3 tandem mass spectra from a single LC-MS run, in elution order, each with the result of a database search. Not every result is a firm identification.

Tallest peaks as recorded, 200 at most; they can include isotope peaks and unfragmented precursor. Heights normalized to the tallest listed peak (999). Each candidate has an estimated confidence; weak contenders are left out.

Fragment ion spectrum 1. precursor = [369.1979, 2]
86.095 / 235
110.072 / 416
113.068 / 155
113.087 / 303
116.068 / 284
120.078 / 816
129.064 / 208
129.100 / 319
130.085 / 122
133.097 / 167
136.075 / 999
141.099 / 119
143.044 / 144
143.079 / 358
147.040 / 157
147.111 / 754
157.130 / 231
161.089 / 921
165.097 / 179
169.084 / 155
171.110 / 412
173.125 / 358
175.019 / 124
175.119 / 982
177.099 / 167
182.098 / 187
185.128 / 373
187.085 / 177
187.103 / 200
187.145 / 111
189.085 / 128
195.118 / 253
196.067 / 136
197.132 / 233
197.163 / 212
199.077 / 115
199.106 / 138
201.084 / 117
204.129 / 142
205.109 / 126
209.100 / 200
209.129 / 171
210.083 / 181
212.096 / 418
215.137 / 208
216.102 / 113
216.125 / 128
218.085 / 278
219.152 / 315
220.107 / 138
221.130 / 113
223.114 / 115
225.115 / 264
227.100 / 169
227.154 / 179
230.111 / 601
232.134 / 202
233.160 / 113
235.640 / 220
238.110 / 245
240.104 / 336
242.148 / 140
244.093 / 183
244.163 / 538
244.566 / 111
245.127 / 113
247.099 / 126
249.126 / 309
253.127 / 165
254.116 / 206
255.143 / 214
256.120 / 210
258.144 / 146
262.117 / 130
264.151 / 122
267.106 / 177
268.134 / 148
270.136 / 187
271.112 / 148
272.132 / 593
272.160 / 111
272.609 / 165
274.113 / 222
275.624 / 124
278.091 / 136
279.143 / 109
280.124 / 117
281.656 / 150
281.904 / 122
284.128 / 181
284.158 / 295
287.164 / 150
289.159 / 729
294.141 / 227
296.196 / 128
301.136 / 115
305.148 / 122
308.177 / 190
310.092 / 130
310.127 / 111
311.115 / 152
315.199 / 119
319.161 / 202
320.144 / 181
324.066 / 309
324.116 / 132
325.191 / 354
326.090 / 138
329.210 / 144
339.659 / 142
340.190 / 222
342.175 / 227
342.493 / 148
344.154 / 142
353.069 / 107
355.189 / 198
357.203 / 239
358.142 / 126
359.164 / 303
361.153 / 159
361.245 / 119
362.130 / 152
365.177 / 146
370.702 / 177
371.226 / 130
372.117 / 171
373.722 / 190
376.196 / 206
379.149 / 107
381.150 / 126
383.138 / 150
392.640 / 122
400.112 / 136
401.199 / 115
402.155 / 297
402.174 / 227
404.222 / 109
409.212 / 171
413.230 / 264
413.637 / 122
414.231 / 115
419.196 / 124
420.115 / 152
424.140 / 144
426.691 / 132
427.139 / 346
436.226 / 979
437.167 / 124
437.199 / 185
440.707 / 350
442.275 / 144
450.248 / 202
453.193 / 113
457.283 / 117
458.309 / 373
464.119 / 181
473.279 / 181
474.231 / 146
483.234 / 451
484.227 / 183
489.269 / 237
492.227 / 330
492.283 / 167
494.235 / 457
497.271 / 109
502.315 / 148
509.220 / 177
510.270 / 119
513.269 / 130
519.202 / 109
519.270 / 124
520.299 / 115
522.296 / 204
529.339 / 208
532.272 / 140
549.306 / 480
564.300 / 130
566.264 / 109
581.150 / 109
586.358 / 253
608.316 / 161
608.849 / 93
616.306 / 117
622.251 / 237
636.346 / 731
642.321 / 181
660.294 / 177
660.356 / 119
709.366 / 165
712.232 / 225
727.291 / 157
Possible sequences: {"TSHPAPK": "leaning"}
Fragment ions: 147.111: y1 | 244.163: y2 | 315.199: y3 | 549.306: y5 | 636.346: y6 | 189.085: b2 | 494.235: b5 | 129.100: y1-H2O | 130.085: y1-NH3 | 161.089: a2 | 110.072: Imm-H

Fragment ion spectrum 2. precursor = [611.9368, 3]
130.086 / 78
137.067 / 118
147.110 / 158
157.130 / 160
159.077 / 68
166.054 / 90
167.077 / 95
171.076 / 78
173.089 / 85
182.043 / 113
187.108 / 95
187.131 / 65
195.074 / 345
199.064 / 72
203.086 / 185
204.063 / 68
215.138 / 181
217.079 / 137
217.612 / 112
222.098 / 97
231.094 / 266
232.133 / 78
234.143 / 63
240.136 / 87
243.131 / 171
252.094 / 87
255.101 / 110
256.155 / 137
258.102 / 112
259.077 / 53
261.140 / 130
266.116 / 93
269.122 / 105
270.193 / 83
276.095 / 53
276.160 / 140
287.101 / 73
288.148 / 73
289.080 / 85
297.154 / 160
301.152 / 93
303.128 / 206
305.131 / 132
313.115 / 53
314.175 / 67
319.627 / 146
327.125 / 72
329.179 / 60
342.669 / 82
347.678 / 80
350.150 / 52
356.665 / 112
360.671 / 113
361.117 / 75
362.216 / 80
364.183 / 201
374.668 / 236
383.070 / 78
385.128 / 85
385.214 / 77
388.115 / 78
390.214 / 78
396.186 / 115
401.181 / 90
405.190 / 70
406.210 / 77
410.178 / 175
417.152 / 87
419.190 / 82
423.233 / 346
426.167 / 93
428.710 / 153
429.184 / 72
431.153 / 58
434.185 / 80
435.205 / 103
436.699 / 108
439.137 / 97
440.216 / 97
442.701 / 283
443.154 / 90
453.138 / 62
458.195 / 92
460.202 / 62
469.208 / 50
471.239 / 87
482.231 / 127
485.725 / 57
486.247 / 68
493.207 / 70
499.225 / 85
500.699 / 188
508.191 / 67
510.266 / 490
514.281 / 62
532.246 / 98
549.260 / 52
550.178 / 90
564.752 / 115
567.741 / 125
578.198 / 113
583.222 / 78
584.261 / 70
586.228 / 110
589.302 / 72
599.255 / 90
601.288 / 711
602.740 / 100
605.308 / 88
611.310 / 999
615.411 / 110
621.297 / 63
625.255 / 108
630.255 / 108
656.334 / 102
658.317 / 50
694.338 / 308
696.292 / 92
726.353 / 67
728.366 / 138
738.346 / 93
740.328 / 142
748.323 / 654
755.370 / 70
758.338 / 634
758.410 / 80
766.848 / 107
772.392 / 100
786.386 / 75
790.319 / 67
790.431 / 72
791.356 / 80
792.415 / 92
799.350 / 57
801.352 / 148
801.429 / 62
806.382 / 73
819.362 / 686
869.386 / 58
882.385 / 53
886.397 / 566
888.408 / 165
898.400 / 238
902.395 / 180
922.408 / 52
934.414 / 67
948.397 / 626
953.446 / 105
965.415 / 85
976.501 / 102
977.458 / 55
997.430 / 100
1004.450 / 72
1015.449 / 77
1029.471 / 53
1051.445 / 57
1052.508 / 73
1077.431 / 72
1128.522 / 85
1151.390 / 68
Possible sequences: {"IRDTDM[Oxidation]AEQM[Oxidation]TSFTR": "confident"}
Mass error: -8.0 ppm; From protein: Flagellin (flaB_3, M6VJT8); Residues: 241-255
Fragment ions: 276.160: y2 | 423.233: y3 | 510.266: y4 | 758.338: y6 | 886.397: y7 | 1015.449: y8 | 270.193: b2 | 385.214: b3 | 601.288: b5 | 301.152: b5++ | 748.323: b6 | 374.668: b6++ | 819.362: b7 | 410.178: b7++ | 948.397: b8 | 406.210: y3-NH3 | 297.154: y5-H2O++ | 740.328: y6-H2O | 869.386: y7-NH3 | 997.430: y8-H2O | 499.225: y8-H2O++ | 584.261: b5-NH3 | 801.352: b7-H2O | 401.181: b7-H2O++

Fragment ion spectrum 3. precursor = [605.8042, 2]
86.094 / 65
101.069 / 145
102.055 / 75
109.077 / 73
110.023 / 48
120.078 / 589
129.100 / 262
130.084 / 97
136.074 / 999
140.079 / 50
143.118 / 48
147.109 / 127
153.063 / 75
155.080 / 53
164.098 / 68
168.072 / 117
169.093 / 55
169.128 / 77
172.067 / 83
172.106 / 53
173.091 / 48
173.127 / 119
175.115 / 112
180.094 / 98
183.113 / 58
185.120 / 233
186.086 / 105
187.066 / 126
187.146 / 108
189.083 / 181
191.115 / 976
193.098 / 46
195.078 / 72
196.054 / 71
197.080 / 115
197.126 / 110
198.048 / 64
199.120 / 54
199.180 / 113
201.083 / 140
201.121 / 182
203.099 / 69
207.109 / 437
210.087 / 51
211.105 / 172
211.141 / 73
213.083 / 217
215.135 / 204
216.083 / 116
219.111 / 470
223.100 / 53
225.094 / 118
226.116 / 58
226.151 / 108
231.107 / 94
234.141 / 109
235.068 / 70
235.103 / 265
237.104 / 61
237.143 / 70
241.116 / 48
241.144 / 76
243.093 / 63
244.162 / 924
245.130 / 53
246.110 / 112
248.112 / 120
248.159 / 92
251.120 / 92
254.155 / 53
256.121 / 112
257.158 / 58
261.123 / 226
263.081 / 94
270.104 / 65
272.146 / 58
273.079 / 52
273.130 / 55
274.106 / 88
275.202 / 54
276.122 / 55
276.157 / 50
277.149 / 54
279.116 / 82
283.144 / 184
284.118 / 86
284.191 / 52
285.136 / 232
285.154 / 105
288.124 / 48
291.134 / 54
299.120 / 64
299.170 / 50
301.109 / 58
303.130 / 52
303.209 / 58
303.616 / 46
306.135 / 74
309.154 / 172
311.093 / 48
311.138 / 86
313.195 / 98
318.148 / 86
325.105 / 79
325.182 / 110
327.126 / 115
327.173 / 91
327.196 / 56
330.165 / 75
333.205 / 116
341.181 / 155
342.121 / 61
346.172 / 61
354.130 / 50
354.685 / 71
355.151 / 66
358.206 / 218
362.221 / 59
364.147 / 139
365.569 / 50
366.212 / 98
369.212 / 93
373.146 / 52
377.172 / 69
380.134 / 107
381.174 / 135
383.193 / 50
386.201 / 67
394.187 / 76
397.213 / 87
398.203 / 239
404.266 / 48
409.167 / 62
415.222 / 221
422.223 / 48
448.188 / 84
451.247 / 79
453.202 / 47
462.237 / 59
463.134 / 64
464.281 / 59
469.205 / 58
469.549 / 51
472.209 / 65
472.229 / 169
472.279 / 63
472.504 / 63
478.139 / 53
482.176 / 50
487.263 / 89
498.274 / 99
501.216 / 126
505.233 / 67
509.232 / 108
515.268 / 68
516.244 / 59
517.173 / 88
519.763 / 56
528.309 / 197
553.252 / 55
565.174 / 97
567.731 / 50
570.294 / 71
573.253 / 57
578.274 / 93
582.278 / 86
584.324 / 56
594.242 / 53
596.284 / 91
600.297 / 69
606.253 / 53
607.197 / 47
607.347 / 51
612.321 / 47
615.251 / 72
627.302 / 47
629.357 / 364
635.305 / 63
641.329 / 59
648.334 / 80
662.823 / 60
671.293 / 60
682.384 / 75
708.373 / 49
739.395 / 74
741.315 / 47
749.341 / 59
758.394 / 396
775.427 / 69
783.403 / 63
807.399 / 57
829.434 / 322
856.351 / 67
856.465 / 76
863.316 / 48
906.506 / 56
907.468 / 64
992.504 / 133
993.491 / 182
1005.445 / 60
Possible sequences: {"AFYAETLGNPK": "confident"}
Mass error: -7.5 ppm
Fragment ions: 147.109: y1 | 244.162: y2 | 358.206: y3 | 528.309: y5 | 629.357: y6 | 758.394: y7 | 829.434: y8 | 415.222: y8++ | 992.504: y9 | 219.111: b2 | 129.100: y1-H2O | 130.084: y1-NH3 | 226.151: y2-H2O | 341.181: y3-NH3 | 397.213: y4-H2O | 398.203: y4-NH3 | 191.115: a2 | 285.154: int. LGN | 364.147: int. YAE | 386.201: int. TLGN | 86.094: Imm-L/I | 102.055: Imm-E | 120.078: Imm-F | 136.074: Imm-Y

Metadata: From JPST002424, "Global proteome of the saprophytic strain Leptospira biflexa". Recorded for this sample: organism: Leptospira biflexa; strain: serovar Patoc strain Patoc 1 (Paris); fraction: gel section 5. Cleaved with trypsin. Measured on Q Exactive.